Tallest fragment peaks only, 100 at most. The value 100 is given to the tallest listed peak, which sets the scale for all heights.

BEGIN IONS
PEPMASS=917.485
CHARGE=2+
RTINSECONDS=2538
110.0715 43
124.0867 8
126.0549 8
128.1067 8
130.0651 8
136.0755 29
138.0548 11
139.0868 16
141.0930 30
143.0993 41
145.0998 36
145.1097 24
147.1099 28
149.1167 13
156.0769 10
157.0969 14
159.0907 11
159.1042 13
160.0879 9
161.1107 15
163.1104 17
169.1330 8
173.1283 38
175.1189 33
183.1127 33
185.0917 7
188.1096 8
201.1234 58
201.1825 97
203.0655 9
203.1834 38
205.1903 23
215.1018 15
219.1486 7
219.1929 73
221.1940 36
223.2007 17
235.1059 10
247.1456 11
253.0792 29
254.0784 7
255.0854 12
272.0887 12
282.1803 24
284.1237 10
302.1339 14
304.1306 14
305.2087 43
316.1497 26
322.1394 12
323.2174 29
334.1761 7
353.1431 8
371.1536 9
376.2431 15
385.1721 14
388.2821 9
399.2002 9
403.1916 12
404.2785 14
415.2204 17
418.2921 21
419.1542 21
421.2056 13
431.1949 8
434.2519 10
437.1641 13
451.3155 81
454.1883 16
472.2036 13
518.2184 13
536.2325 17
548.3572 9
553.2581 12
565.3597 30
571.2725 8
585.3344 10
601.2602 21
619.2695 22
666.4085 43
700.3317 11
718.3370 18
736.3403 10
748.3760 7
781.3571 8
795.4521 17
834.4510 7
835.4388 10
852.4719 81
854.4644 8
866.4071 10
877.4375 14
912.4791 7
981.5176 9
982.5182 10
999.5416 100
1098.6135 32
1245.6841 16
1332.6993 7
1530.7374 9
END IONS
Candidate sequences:
1. VTVDSSFVFGETNK(+304.21) | 0.99
Elemental formula: C75[13C]7H128N19[15N]O27; Monoisotopic mass: 1832.9463 Da; Bonds covered: 11 of 13; Stretches of unproven order: V1-T2, V3-D4
Identified fragments: 173.13: a2 | 183.11: b2-H2O | 201.12: b2 | 282.18: b3-H2O | 284.12: VDS-H2O internal | 302.13: VDS internal | 304.13: SSF-H2O internal | 316.15: TVD internal | 322.14: SSF internal | 334.18: SFV internal | 415.22: b4 | 421.21: SSFV internal | 437.16: DSSF internal | 451.32: y1 | 565.36: y2 | 571.27: b6-H2O | 666.41: y3 | 718.34: b7-H2O | 736.34: b7 | 795.45: y4 | 834.45: y5-H2O | 835.44: y5-NH3 | 852.47: y5 | 981.52: y6-H2O | 982.52: y6-NH3 | 999.54: y6 | 1098.61: y7 | 1245.68: y8 | 1332.70: y9

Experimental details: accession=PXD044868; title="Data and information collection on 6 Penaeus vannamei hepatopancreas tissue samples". The sample is from Penaeus vannamei. Recorded for this sample: material: hepatopancreas; treatment: white spot syndrome virus infection; time: 12 h post infection. Proteins were subjected to digestion with trypsin. Acquisition instrument: Q Exactive HF.